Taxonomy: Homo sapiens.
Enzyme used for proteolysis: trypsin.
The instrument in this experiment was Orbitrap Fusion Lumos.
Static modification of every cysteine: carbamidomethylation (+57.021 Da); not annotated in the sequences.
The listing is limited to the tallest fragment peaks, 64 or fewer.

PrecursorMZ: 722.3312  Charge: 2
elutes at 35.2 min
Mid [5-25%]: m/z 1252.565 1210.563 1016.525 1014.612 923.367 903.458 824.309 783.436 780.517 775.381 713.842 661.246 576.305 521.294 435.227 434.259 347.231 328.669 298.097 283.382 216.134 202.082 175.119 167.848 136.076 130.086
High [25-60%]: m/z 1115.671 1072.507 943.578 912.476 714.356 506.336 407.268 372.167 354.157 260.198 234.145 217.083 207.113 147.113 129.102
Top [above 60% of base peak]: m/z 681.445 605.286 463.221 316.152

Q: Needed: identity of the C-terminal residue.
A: It is lysine (K).

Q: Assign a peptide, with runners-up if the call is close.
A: {"SFHCEYVSSLSK": 0.99}

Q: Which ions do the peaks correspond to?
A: y1 +K = 147.113; y2 +S = 234.145; y3 +L = 347.231; y4 +S = 434.259; y5 +S = 521.294; y7 +YV = 783.436; y8 +E = 912.476; y9 +C = 1072.507; y10^2 +H = 605.286; b3 +SFH = 372.167; b5 +CE = 661.246; b6 +Y = 824.309; b7 +V = 923.367; y1-H2O = 129.102; y1-NH3 = 130.086; y2-H2O = 216.134; b3-H2O = 354.157; a2 = 207.113; imm(Y) = 136.076

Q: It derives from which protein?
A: V-type proton ATPase subunit S1 (ATP6AP1, Q15904), residues 368 to 379.

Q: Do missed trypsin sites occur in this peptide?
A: There are none.

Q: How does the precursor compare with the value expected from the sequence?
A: The calculated m/z comes out at 722.3323, for an error of -1.5 ppm.